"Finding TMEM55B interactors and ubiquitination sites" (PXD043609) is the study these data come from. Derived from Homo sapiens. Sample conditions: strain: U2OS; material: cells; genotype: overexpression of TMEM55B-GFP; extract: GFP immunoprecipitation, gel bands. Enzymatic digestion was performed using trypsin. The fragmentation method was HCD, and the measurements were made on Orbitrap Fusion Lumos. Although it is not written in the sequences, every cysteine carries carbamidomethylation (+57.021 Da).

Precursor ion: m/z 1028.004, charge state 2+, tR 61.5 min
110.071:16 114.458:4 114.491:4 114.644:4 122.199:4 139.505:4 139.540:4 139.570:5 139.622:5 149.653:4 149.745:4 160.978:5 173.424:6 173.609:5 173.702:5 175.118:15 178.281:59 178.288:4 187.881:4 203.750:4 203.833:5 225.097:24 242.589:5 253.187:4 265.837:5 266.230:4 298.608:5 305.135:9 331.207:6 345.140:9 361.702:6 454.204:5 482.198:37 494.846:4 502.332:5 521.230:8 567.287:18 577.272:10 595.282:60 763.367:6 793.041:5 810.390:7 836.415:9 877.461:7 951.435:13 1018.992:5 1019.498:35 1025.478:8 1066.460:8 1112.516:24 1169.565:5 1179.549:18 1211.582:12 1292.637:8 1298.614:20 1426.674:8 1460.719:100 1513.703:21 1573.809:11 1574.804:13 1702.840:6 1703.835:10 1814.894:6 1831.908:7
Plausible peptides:
  HSQELPAILDDTTLSGSDR, 99%
PTMs: none
Calculated monoisotopic mass: 2053.9916 Da
Explained intensity: 58%
Bonds covered: 11 of 18
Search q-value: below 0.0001
Protein match: Condensin complex subunit 1 (NCAPD2, Q15021)
Protein's organism: Homo sapiens
Order not shown by the fragments: H1-S2, P6-A7, T12-L14, S15-D18
Marked peaks:
- y14, 1460.719
- b5, 595.282
- b4, 482.198
- precursor-NH3++, 1019.498
- b2, 225.097
- a5, 567.287
- y11, 1179.549
- imm. H, 110.071
- y1, 175.118
- y15 13C, 1574.804
- y9, 951.435
- y15, 1573.809
- y16 13C, 1703.835
- b5-H2O, 577.272
- y8, 836.415
- int. SQE, 345.140
- y10, 1066.460
- y5, 521.230
- y12, 1292.637
- y16, 1702.840
- b7, 763.367
- a4, 454.204
- precursor-H2O++, 1018.992